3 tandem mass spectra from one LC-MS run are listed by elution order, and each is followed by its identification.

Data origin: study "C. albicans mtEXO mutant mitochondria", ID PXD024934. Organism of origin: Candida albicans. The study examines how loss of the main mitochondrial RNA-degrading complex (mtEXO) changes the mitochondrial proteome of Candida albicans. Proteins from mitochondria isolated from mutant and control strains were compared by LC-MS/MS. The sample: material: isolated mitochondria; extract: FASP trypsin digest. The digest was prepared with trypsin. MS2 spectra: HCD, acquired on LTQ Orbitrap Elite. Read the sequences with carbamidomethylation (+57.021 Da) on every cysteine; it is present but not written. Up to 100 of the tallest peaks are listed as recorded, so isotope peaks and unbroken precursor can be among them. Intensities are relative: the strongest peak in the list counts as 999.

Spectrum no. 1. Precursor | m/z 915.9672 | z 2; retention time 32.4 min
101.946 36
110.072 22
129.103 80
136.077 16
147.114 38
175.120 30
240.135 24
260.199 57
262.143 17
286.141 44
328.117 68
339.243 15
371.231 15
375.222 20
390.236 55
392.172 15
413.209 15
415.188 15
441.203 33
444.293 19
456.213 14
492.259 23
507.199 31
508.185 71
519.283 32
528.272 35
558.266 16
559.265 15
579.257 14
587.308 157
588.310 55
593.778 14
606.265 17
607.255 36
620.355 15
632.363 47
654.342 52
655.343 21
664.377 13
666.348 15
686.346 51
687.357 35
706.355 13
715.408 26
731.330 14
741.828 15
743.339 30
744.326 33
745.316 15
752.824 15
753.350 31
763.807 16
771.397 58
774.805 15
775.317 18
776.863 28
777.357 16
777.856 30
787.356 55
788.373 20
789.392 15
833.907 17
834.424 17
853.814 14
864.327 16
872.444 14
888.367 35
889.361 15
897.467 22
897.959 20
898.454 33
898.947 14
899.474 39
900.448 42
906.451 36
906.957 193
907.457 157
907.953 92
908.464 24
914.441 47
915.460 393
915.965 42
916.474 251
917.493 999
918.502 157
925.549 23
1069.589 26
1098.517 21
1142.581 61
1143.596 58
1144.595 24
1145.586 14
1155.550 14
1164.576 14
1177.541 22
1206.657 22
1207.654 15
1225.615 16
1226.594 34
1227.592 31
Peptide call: QGSHDVHGSPLKPDDIK via the M+1 peak, probability 0.99
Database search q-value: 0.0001
Fragment assignments: [(906.957, "prec-NH3++"), (907.457, "prec-NH3++ iso1"), (587.308, "y5"), (907.953, "prec-NH3++ iso2"), (129.103, "y1-H2O"), (508.185, "b5-NH3"), (328.117, "internal PDD"), (260.199, "y2"), (588.310, "y5 iso1"), (147.114, "y1"), (906.451, "prec-H2O++"), (607.255, "b6-NH3"), (888.367, "b9-NH3"), (1226.594, "b12-NH3"), (441.203, "internal PDDI"), (744.326, "b7-NH3"), (507.199, "b5-H2O"), (1227.592, "b12-NH3 iso1"), (743.339, "b7-H2O"), (776.863, "b15-H2O++"), (1069.589, "y10"), (715.408, "y6"), (925.549, "y8"), (110.072, "H immonium"), (1206.657, "y11"), (1098.517, "b11-NH3"), (375.222, "y3"), (833.907, "b16-NH3++"), (606.265, "b6-H2O"), (558.266, "b11++"), (1225.615, "b12-H2O"), (666.348, "internal PLKPDD"), (1207.654, "y11 iso1"), (392.172, "b4-H2O"), (339.243, "internal PLK"), (456.213, "internal KPDD")]

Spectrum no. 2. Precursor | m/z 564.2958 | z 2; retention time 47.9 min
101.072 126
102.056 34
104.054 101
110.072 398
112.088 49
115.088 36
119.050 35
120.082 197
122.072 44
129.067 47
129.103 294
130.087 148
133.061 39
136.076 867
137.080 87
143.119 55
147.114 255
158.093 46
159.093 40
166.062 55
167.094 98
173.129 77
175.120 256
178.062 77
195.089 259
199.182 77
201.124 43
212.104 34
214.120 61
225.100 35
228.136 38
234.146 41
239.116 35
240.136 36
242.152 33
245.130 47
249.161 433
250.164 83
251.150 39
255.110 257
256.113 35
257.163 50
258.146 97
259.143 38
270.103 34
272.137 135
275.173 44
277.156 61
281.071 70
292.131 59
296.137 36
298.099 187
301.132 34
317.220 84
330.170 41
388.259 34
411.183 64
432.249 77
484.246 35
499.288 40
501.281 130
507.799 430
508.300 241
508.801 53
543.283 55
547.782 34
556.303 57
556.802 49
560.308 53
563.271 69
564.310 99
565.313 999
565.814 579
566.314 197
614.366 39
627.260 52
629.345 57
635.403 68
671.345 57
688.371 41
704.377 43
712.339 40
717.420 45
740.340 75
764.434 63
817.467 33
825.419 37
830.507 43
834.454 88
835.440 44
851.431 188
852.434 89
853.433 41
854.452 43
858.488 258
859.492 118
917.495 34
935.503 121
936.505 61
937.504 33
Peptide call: YIYQQN[+0.9840]GIK, probability 0.95
Mass error: +9.9 ppm
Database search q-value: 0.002
Species: Candida albicans
Fragment assignments: [(136.076, "Y immonium"), (249.161, "a2"), (129.103, "y1-H2O"), (147.114, "y1"), (851.431, "y7"), (130.087, "y1-NH3"), (101.072, "Q immonium"), (852.434, "y7 iso1"), (137.080, "Y immonium iso1"), (317.220, "y3"), (250.164, "a2 iso1"), (432.249, "y4"), (277.156, "b2"), (671.345, "y6-NH3"), (543.283, "y5-NH3"), (560.308, "y5"), (688.371, "y6"), (853.433, "y7 iso2"), (259.143, "b2-H2O")]

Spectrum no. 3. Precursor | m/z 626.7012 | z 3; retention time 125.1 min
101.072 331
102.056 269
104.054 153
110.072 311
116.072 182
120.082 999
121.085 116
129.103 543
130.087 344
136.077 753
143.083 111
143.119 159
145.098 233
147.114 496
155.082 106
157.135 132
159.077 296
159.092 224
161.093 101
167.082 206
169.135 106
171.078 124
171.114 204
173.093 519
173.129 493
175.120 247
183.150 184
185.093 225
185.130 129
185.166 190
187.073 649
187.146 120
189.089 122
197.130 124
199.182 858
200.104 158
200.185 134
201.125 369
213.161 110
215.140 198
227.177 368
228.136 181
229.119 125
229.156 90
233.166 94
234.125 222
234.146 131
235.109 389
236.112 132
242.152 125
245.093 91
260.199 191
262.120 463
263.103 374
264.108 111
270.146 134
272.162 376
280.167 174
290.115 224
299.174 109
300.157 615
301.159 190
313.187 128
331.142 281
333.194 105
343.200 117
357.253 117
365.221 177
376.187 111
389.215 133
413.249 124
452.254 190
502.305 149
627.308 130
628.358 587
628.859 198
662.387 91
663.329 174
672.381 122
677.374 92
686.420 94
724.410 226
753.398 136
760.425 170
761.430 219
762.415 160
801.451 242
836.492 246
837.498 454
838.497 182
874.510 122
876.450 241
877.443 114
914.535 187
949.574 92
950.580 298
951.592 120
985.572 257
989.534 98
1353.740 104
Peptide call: IIPSIPGPLINVNDSISK via the M+1 peak, probability 0.90
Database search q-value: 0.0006
Species: Candida albicans
Fragment assignments: [(199.182, "a2"), (129.103, "y1-H2O"), (147.114, "y1"), (227.177, "b2"), (130.087, "y1-NH3"), (876.450, "y8"), (663.329, "y6"), (762.415, "y7"), (200.185, "a2 iso1"), (234.146, "y2"), (1353.740, "y13"), (989.534, "y9"), (677.374, "y13++")]